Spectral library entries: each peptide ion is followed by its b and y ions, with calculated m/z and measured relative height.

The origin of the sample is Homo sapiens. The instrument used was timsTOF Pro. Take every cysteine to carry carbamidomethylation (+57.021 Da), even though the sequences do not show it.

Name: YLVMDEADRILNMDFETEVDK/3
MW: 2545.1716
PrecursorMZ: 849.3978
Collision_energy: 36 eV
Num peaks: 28
277.155 64 b2+
376.223 38 b3+
434.208 15 y7++
557.242 79 y9++
591.298 64 y5+
603.795 64 b10++
614.264 44 y10++
622.291 32 b5+
660.337 86 b11++
670.806 38 y11++
717.358 53 b12++
720.341 60 y6+
727.348 6 y12++
751.333 41 b6+
840.392 38 b14++
867.409 56 y7+
898.430 100 y15++
913.926 76 b15++
962.951 51 y16++
982.436 38 y8+
1020.465 61 y17++
1085.985 98 y18++
1093.493 38 b18++
1113.477 49 y9+
1135.519 58 y19++
1192.061 55 y20++
1227.520 36 y10+
1319.666 36 b11+

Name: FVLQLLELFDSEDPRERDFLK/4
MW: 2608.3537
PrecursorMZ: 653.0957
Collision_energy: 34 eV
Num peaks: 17
247.144 37 b2+
360.228 48 b3+
407.265 40 y3+
488.287 27 b4+
522.292 100 y4+
530.799 77 y8++
601.371 53 b5+
652.833 41 y10++
696.349 48 y11++
714.455 23 b6+
753.863 50 y12++
807.436 19 y6+
827.397 36 y13++
883.939 34 y14++
948.460 27 y15++
1005.002 62 y16++
1060.590 34 y8+

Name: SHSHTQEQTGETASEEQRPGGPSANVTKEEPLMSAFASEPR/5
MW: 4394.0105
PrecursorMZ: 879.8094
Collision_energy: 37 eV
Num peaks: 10
404.173 63 b7++
468.202 100 b8++
488.246 74 y4+
559.283 63 y5+
611.758 64 b11++
706.352 15 y6+
777.389 41 y7+
864.421 50 y8+
1222.508 20 b11+
1501.220 6 y28++

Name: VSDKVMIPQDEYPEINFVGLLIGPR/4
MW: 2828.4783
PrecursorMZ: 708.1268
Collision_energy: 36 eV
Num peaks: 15
329.193 36 y3+
430.230 11 b4+
442.277 72 y4+
529.298 20 b5+
555.361 60 y5+
660.339 20 b6+
668.445 17 y6+
712.917 41 y13++
725.467 60 y7+
773.423 100 b7+
824.535 25 y8+
872.927 29 b15++
971.604 32 y9+
1085.647 16 y10+
1113.561 21 b10+

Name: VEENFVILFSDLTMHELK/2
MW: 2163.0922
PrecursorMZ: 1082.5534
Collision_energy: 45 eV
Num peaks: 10
472.204 50 b4+
526.298 90 y4+
619.272 100 b5+
718.341 48 b6+
831.425 78 b7+
871.471 70 y7+
944.509 18 b8+
1073.530 40 y9+
1220.598 41 y10+
1333.682 58 y11+

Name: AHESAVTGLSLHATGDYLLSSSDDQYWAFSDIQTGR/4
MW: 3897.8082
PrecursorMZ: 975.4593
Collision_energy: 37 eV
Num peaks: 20
333.188 61 y3+
461.247 29 y4+
574.331 8 y5+
590.791 35 y10++
595.283 57 b6+
689.358 60 y6+
753.353 32 b8+
776.390 59 y7+
855.908 79 b17++
866.437 22 b9+
912.450 62 b18++
923.458 33 y8+
938.411 44 y16++
968.992 40 b19++
994.495 22 y9+
1157.053 24 b23++
1278.596 60 b25++
1360.128 100 b26++
1453.167 55 b27++
1562.220 47 b29++

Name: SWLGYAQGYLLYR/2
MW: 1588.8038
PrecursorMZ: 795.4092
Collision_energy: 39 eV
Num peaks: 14
274.119 92 b2+
338.182 88 y2+
387.203 86 b3+
451.266 81 y3+
564.350 100 y4+
727.414 49 y5+
784.435 100 y6+
863.405 34 b8+
912.494 31 y7+
983.531 68 y8+
1139.552 59 b10+
1146.594 98 y9+
1203.616 99 y10+
1316.700 44 y11+

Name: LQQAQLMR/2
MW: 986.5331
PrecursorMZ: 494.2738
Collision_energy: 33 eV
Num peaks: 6
370.208 62 b3+
419.243 100 y3+
547.302 63 y4+
618.339 68 y5+
746.398 68 y6+
874.456 19 y7+